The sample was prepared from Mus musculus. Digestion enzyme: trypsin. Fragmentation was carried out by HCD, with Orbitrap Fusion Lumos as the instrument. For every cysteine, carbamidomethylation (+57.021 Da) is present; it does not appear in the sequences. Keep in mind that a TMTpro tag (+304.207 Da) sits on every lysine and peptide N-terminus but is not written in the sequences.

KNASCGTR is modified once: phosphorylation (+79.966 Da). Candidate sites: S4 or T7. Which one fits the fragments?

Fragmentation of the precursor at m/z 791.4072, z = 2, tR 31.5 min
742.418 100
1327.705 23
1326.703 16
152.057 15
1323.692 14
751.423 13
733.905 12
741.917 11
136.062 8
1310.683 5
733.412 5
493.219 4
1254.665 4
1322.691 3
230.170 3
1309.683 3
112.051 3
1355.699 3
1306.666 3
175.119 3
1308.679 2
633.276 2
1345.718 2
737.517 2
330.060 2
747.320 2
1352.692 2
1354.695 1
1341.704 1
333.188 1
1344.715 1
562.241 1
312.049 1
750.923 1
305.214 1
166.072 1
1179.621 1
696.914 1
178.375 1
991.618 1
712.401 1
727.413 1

The site is S4, that is, KNAS(ph)CGTR. Checked against y3 at 333.188 and y4 at 493.219: S4 fits, no fit for T7.

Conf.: 0.99
Annotated peaks: 175.119 [y1], 305.214 [tag ion], 333.188 [y3], 493.219 [y4], 562.241 [y5-H3PO4], 633.276 [y6-H3PO4], 737.517 [b1], 742.418 [prec-H3PO4^2+], 747.320 [y7-H3PO4], 991.618 [b4-H3PO4]